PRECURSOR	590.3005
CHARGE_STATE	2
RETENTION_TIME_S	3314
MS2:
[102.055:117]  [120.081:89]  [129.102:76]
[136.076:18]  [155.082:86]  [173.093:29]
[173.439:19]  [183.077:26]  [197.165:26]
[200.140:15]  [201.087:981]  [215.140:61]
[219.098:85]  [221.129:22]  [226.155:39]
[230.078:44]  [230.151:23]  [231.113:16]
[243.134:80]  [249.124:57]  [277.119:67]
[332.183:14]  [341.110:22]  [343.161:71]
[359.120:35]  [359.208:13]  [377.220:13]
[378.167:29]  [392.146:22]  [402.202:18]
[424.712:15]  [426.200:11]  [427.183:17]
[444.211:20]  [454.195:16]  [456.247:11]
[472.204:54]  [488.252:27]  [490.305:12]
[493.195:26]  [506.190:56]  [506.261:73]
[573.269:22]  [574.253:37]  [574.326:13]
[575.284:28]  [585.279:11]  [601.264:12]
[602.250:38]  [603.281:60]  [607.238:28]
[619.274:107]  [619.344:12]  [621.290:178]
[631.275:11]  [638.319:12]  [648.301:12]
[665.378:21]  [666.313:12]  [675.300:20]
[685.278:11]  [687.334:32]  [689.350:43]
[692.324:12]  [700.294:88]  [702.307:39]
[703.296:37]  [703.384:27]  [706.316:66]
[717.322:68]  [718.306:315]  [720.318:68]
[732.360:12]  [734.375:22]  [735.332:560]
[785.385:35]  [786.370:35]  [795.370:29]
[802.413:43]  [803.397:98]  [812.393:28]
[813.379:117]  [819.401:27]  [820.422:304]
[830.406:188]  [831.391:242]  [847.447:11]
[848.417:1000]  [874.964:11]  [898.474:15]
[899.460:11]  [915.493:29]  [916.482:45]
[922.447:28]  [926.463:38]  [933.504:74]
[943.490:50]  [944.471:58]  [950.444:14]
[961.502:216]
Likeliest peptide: KTFEDNLIEA (confident)
Mods: none; Molecular formula: C52H82N12O19; Intensity explained: 74%; Bonds covered: 7 of 9; From protein: Centlein (CNTLN, Q9NXG0); Protein positions: 283-292
Peak annotations: 102.055 imm(E), 120.081 imm(F), 201.087 y2-H2O, 215.140 internal-IE-CO, 219.098 y2, 221.129 internal-TF-CO, 230.078 internal-DN, 230.151 b2, 231.113 internal-TF-H2O, 243.134 internal-IE, 249.124 internal-TF, 277.119 internal-FE, 332.183 y3, 341.110 internal-EDN-H2O, 343.161 internal-DNL, 359.120 internal-EDN, 359.208 b3-H2O, 377.220 b3, 378.167 internal-TFE, 392.146 internal-FED, 424.712 b7^2, 456.247 internal-DNLI, 472.204 internal-EDNL, 488.252 b4-H2O, 493.195 internal-TFED, 506.190 internal-FEDN, 506.261 b4, 603.281 b5-H2O, 621.290 b5, 717.322 b6-H2O, 718.306 b6-NH3, 735.332 b6, 820.422 a7, 830.406 b7-H2O, 831.391 b7-NH3, 848.417 b7, 933.504 a8, 943.490 b8-H2O, 944.471 b8-NH3, 950.444 y8, 961.502 b8

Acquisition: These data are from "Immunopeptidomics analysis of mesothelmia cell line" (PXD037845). In terms of species, the sample is from Homo sapiens. Digestion enzyme: none used. Spectrometer: Orbitrap Fusion.